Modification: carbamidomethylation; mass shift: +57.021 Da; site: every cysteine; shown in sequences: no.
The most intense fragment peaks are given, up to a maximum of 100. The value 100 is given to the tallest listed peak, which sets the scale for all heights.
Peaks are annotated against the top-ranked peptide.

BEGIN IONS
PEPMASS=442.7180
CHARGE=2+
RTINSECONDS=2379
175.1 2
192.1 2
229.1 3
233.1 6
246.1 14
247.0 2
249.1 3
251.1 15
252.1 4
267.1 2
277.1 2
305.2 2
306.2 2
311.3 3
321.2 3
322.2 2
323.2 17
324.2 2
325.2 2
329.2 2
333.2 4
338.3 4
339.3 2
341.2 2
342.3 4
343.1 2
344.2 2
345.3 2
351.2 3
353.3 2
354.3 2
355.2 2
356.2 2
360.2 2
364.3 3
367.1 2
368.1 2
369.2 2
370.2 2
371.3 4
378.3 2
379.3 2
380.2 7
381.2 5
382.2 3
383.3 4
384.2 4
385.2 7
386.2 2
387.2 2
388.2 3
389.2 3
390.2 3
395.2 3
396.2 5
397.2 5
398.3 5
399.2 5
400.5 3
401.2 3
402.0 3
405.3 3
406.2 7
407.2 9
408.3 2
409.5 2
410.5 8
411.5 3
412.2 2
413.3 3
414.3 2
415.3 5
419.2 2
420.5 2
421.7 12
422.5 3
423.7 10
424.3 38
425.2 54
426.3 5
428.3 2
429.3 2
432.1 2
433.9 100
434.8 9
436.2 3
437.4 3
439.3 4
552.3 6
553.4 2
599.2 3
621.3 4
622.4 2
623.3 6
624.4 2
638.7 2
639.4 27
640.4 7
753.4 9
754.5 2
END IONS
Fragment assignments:
175.1 y1
229.1 b2-NH3
246.1 b2
333.2 b3
338.3 y2
428.3 b4-H2O
433.9 parent-H2O²⁺
439.3 y3
552.3 y4
553.4 y4 isotope
639.4 y5
640.4 y5 isotope
753.4 y6
754.5 y6 isotope
Best hit: MNSLTYR
ID confidence: confident, 99%
Chemical formula: C37H61N11O12S | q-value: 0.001 | Organism: Borreliella burgdorferi | Neutral mass: 883.421 Da | Residues whose order the peaks leave open: none

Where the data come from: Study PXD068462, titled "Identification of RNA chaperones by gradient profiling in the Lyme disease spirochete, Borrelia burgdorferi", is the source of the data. The sample analysed here came from Borreliella burgdorferi. Recorded for this sample: run type: fraction series; strain: B31-5A4; material: cell lysate; medium: BSK-II medium; extract: glycerol gradient 10-40% fraction; fraction: fraction 5. The digest was prepared with trypsin. The spectra come from LTQ Orbitrap Velos, and fragmentation was by CID. Fragment tolerance: 0.5 m/z.